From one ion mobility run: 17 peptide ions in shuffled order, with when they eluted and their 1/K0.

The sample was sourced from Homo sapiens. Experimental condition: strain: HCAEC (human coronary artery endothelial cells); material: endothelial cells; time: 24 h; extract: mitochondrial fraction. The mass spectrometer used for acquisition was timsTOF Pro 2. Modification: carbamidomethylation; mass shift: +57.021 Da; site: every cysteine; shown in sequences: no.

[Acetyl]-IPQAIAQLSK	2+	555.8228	45.4	0.902
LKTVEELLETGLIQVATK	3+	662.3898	48.9	0.882
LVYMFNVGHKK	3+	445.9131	17.3	0.736
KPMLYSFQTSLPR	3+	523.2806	29.7	0.832
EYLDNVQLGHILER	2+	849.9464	36.1	1.140
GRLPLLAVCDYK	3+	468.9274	29.2	0.783
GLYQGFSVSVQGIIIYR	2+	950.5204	48.2	1.132
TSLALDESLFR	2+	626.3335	38.0	0.931
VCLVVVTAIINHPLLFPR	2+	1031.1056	51.4	1.346
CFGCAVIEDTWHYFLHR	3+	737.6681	47.1	0.949
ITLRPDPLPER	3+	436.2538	21.6	0.746
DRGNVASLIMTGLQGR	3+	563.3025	39.4	0.867
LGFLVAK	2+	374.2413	25.1	0.739
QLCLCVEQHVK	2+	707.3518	17.7	1.016
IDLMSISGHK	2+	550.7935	22.2	0.891
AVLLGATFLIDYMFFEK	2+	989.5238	54.5	1.267
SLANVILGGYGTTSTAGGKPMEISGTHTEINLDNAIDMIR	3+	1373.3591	48.6	1.334